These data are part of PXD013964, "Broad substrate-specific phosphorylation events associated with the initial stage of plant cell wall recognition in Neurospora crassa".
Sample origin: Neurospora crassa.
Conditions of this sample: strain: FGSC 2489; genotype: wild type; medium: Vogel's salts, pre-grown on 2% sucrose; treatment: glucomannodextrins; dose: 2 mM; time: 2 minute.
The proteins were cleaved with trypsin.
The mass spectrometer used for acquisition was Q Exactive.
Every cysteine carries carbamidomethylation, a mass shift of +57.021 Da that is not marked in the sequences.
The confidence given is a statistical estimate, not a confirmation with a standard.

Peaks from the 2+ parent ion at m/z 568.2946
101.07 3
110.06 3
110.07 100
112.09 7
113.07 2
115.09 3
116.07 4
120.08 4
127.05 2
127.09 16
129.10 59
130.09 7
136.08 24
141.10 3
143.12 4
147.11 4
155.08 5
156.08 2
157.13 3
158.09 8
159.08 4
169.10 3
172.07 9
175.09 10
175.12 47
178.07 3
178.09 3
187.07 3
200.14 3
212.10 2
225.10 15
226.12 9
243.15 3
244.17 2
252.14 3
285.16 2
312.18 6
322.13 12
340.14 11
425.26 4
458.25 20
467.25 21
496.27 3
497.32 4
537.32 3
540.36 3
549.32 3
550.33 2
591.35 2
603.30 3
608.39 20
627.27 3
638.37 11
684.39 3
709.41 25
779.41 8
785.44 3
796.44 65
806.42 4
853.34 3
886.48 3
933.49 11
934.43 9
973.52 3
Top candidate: AMHSANVLHR
ID confidence: 0.99
Mods: none | Monoisotopic mass: 1134.5716 Da | Explained intensity: 59% | Source protein: Mitogen-activated protein kinase (mak-2, V5IKE7) | Protein positions: 134-143 | Neutral mass: 1134.575 Da
Peak identities:
101.07 3 ?
110.06 3 ?
110.07 100 Imm-H
112.09 7 Imm-R-NH3
113.07 2 ?
115.09 3 ?
116.07 4 ?
120.08 4 ?
127.05 2 ?
127.09 16 ?
129.10 59 ?
130.09 7 ?
136.08 24 ?
141.10 3 ?
143.12 4 ?
147.11 4 ?
155.08 5 ?
156.08 2 ?
157.13 3 ?
158.09 8 y(1)-NH3
159.08 4 int SA
169.10 3 ?
172.07 9 ?
175.09 10 a(2)
175.12 47 y(1)
178.07 3 ?
178.09 3 ?
187.07 3 ?
200.14 3 ?
212.10 2 ?
225.10 15 int HS
226.12 9 ?
243.15 3 ?
244.17 2 ?
252.14 3 ?
285.16 2 ?
312.18 6 y(2)
322.13 12 b(3)-H2O
340.14 11 b(3)
425.26 4 y(3)
458.25 20 y(8)-H2O++
467.25 21 y(8)++
496.27 3 ?
497.32 4 ?
537.32 3 ?
540.36 3 ?
549.32 3 ?
550.33 2 ?
591.35 2 ?
603.30 3 ?
608.39 20 ?
627.27 3 ?
638.37 11 y(5)
684.39 3 ?
709.41 25 y(6)
779.41 8 y(7)-NH3
785.44 3 ?
796.44 65 y(7)
806.42 4 ?
853.34 3 ?
886.48 3 ?
933.49 11 y(8)
934.43 9 ?
973.52 3 ?